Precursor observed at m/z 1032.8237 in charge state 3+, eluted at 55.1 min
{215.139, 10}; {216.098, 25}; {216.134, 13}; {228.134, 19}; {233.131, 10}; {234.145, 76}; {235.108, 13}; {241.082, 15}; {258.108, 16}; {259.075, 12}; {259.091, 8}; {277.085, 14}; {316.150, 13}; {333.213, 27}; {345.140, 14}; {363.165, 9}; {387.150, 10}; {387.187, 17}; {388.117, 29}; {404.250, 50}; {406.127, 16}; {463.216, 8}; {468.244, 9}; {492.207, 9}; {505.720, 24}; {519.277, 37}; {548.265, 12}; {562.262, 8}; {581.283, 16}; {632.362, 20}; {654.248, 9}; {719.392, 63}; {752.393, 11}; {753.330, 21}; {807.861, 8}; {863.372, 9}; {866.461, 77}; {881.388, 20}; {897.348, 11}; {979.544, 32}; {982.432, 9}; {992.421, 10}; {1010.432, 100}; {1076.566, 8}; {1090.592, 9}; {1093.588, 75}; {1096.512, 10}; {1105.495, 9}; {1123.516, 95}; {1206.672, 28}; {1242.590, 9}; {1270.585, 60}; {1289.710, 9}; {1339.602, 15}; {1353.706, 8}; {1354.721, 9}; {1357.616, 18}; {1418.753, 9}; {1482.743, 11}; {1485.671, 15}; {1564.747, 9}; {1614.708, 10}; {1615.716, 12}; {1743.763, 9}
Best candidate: LGWSHGDQEIFSQEEM[+15.9949]INLFSLDAVSK
Match confidence: very high, 99%
Chemical formula: C137H206N34O46S; Theoretical neutral mass: 3095.4546 Da; Precursor mass error: -1.7 ppm; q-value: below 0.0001; From protein: Glutamate--tRNA ligase (gltX, B6EJQ3); Protein positions: 270-296; Taxon: Aliivibrio salmonicida; Measured neutral mass: 3095.449 Da; Order not shown by the fragments: L1-H5, G6-D7, S26-K27
Peak identities:
{215.139, 10} "unassigned"; {216.098, 25} "int. SQ"; {216.134, 13} "y2-H2O"; {228.134, 19} "int. IN"; {233.131, 10} "unassigned"; {234.145, 76} "y2"; {235.108, 13} "int. FS"; {241.082, 15} "int. EE-H2O"; {258.108, 16} "int. QE"; {259.075, 12} "int. EM[+15.9949]-H2O"; {259.091, 8} "int. EE"; {277.085, 14} "int. EM[+15.9949]"; {316.150, 13} "int. SLD"; {333.213, 27} "y3"; {345.140, 14} "int. SQE"; {363.165, 9} "int. FSQ"; {387.150, 10} "int. QEE"; {387.187, 17} "int. SLDA"; {388.117, 29} "int. EEM[+15.9949]-H2O"; {404.250, 50} "y4"; {406.127, 16} "int. EEM[+15.9949]"; {463.216, 8} "int. FSLD"; {468.244, 9} "unassigned"; {492.207, 9} "int. FSQE"; {505.720, 24} "b9++"; {519.277, 37} "y5"; {548.265, 12} "unassigned"; {562.262, 8} "b10++"; {581.283, 16} "b5"; {632.362, 20} "y6"; {654.248, 9} "unassigned"; {719.392, 63} "y7"; {752.393, 11} "unassigned"; {753.330, 21} "b7"; {807.861, 8} "b14++"; {863.372, 9} "b8-H2O"; {866.461, 77} "y8"; {881.388, 20} "b8"; {897.348, 11} "unassigned"; {979.544, 32} "y9"; {982.432, 9} "a9"; {992.421, 10} "b9-H2O"; {1010.432, 100} "b9"; {1076.566, 8} "y10-NH3"; {1090.592, 9} "unassigned"; {1093.588, 75} "y10"; {1096.512, 10} "unassigned"; {1105.495, 9} "unassigned"; {1123.516, 95} "b10"; {1206.672, 28} "y11"; {1242.590, 9} "a11"; {1270.585, 60} "b11"; {1289.710, 9} "y12-CH4SO"; {1339.602, 15} "b12-H2O"; {1353.706, 8} "y12"; {1354.721, 9} "y12 isotope"; {1357.616, 18} "b12"; {1418.753, 9} "y13-CH4SO"; {1482.743, 11} "y13"; {1485.671, 15} "b13"; {1564.747, 9} "unassigned"; {1614.708, 10} "b14"; {1615.716, 12} "b14 isotope"; {1743.763, 9} "b15"

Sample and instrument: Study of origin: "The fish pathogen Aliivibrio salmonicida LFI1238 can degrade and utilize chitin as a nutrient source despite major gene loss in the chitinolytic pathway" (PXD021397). The sample under study is from Aliivibrio salmonicida LFI1238. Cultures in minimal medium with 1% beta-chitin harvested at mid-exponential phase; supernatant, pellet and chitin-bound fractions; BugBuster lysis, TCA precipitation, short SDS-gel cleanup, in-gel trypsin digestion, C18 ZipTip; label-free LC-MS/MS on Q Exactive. The sample: strain: LFI1238; medium: minimal medium with 1% beta-chitin as sole carbon source; time: mid-exponential phase. The digestion used trypsin. Instrument used: Q Exactive. Fragmentation used: HCD.